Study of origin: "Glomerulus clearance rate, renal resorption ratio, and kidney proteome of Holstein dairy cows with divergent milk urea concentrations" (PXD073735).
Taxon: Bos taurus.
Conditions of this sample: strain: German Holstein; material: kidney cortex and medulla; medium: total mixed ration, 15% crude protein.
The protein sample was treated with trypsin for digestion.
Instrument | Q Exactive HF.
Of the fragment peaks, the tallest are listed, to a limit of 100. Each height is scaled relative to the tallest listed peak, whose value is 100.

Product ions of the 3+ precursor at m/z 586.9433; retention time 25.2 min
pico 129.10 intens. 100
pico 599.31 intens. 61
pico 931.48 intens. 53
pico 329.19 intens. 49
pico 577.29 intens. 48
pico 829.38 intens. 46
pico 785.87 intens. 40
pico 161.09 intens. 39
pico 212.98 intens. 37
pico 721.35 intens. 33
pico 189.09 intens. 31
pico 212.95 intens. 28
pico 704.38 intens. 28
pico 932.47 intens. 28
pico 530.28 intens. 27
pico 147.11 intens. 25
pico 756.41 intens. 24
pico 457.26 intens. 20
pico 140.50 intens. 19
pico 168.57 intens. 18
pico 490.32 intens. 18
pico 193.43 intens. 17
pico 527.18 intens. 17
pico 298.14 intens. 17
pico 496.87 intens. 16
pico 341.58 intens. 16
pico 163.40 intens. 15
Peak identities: 329.19 y3 | 457.26 y4 | 599.31 y11^2+ | 721.35 y13^2+ | 785.87 y14^2+ | 829.38 y15^2+ | 189.09 b2 | 161.09 a2
Peptide candidates:
* TSEDEPSEKDALQPGR	90%
Molecular formula: C71H115N21O31; Theoretical neutral mass: 1757.8068 Da; Share of listed intensity explained: 36%; Cleavages seen: 6 of 15; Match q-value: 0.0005; Source protein: Fructose-1,6-bisphosphatase isozyme 2 (FBP2, Q2KJJ9); Protein positions: 143-158; Taxon: Bos taurus; Precursor neutral mass: 1757.808 Da; Order not fixed by the main ion series: D4-E5, P6-L12, P14-R16